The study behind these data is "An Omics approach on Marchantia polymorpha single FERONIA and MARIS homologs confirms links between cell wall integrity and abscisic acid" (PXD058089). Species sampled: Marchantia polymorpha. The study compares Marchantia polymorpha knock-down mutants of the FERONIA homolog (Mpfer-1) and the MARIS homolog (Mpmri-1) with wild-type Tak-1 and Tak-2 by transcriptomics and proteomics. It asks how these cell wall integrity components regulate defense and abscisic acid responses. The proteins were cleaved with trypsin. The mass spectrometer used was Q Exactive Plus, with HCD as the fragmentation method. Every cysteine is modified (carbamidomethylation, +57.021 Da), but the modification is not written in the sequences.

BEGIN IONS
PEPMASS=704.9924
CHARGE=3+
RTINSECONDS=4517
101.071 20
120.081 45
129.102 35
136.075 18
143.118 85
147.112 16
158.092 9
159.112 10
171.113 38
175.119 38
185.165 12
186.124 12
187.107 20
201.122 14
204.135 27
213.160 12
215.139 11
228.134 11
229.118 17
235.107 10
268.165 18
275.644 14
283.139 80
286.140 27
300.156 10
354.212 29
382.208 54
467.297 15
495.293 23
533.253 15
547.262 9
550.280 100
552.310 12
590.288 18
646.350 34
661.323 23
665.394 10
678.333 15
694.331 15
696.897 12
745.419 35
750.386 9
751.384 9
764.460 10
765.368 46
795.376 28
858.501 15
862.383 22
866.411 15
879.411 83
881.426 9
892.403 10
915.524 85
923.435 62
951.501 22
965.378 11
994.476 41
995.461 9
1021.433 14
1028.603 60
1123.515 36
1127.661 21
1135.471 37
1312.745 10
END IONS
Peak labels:
| m/z | ion |
|---|---|
| 175.119 | y1+ |
| 550.280 | y4+ |
| 275.644 | y4++ |
| 678.333 | y5+ |
| 765.368 | y6+ |
| 879.411 | y7+ |
| 171.113 | b2+ |
| 286.140 | b3+ |
| 892.403 | b8+ |
| 158.092 | y1-NH3+ |
| 533.253 | y4-NH3+ |
| 862.383 | y7-NH3+ |
| 143.118 | a2+ |
| 101.071 | imm Q |
| 120.081 | imm F |
Best match: GLDFTKDDENVNSQPFMR [0.99]
Precursor mass error: -1.3 ppm
Share of listed intensity explained: 33%
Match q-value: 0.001
Protein match: Ribulose bisphosphate carboxylase large chain (rbcL, P06292)
Location: 196-213
Peptide ends: one end was not made by the enzyme
Order not shown by the fragments: G1-L2, F4-D8, E9-V11, P15-M17